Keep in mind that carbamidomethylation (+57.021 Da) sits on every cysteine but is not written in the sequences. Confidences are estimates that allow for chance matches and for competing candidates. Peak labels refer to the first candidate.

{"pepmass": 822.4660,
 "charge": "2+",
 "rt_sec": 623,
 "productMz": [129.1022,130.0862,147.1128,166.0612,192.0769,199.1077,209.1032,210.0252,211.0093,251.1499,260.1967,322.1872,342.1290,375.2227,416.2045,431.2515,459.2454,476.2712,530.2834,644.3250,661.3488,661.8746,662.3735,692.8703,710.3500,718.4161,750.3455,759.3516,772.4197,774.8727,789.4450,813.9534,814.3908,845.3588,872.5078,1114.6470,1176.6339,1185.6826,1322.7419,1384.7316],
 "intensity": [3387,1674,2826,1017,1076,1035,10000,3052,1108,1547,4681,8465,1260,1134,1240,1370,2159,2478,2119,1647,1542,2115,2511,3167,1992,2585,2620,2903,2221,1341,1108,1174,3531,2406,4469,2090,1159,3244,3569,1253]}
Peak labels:
147.1128 y1 +K
260.1967 y2 +L
375.2227 y3 +D
476.2712 y4 +T
662.3735 y6 +SV
872.5078 y8 +PL
1114.6470 y10 +NK
1185.6826 y11 +A
1322.7419 y12 +H
661.8746 y12(2+)
718.4161 y13(2+) +L
209.1032 b2 +AH
322.1872 b3 +L
459.2454 b4 +H
530.2834 b5 +A
644.3250 b6 +N
772.4197 b7 +K
1384.7316 b13
692.8703 b13(2+)
129.1022 y1-H2O
130.0862 y1-NH3
431.2515 a4
813.9534 p-NH3(2+)
251.1499 int. HL
Proposed peptides:
1. AHLHANKPLSVTDLK (prob. 0.99)
Formula: C73H122N22O21; Precursor error: +1.2 ppm; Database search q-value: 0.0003; From protein: NACHT, LRR and PYD domains-containing protein 7 (NLRP7, Q8WX94); Position in protein: 555-569; Precursor neutral mass: 1642.917 Da; Residues whose order the peaks leave open: A1-H2, P8-L9, S10-V11

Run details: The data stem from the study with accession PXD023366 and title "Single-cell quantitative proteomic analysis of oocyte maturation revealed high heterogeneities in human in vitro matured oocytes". Species sampled: Homo sapiens. Single oocytes lysed in RapiGest, reduced with DTT, alkylated with iodoacetamide, digested with trypsin, desalted on StageTips; label-free LC-MS/MS on a Q Exactive HF. Digested with trypsin. Acquisition details: instrument Q Exactive HF, fragmentation HCD.